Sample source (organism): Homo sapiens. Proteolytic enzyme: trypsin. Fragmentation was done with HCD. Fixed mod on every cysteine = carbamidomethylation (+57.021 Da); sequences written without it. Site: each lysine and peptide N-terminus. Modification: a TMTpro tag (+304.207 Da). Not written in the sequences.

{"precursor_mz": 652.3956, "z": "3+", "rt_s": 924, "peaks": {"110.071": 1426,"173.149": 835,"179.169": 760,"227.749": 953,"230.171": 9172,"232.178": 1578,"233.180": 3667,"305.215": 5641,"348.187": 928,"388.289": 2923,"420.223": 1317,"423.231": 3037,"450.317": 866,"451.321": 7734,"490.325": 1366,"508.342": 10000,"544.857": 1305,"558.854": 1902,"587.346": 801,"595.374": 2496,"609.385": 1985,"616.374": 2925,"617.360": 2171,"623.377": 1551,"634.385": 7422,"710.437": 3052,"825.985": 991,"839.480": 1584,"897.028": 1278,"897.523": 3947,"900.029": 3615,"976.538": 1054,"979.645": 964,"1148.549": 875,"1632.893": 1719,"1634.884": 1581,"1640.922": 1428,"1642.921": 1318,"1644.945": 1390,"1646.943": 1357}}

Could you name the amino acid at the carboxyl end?
Lysine, symbol K.

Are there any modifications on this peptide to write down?
No modifications to list.

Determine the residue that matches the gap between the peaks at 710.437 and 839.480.
With a residue mass of 129.043, glutamate (E) matches the gap of 129.043.

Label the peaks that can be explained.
{"110.071": "H immonium", "305.215": "whole tag", "451.321": "y1", "490.325": "b3 2+", "558.854": "b4 2+", "609.385": "y3", "623.377": "b5 2+", "710.437": "y4", "839.480": "y5", "976.538": "y6", "979.645": "b3"}

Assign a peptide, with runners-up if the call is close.
KIEHETGTK
Assignment confidence: firm, 98%

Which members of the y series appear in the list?
y1, y3, y4, y5 and y6.

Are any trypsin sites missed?
1 (after K1).